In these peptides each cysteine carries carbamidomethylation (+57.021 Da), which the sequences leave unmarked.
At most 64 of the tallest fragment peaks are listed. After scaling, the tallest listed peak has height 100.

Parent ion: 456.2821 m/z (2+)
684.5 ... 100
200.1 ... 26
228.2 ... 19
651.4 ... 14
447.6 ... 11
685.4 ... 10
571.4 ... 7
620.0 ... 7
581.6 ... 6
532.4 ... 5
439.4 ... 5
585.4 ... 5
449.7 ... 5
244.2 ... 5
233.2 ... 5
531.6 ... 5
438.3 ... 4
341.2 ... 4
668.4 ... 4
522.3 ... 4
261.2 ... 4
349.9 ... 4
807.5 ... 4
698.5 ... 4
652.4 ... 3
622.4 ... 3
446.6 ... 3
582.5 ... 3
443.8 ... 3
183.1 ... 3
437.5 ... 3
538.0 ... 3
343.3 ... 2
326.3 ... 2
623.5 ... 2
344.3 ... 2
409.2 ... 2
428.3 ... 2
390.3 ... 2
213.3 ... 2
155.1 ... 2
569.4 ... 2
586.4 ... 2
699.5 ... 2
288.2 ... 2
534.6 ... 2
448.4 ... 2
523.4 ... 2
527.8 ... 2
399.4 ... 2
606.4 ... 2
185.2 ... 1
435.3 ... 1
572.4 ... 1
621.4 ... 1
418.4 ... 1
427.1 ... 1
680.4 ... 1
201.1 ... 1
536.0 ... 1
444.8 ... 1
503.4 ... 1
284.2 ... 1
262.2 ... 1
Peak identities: 200.1 (a2), 228.2 (b2), 244.2 (y2), 341.2 (b3), 343.3 (y3), 428.3 (a4), 447.6 (precursor-H2O(2+)), 571.4 (y5), 572.4 (y5 13C), 651.4 (b6-NH3), 652.4 (b6-NH3 13C), 668.4 (b6), 684.5 (y6), 685.4 (y6 13C)
Call: NILDIVPK, 98%
Intensity explained: 61%
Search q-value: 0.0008
Measured neutral mass: 910.550 Da

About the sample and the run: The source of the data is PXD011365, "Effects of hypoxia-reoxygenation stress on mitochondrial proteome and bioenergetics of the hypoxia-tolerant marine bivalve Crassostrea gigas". This one is from Magallana gigas. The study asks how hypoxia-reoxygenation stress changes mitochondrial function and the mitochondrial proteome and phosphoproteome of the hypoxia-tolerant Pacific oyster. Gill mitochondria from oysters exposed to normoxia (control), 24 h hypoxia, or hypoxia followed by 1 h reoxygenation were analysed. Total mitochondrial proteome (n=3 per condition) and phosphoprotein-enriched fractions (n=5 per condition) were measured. Sample conditions: material: gill mitochondria; extract: phosphoprotein-enriched mitochondrial proteins. For digestion, trypsin was used. Expect fragment mass errors of up to 0.5 m/z.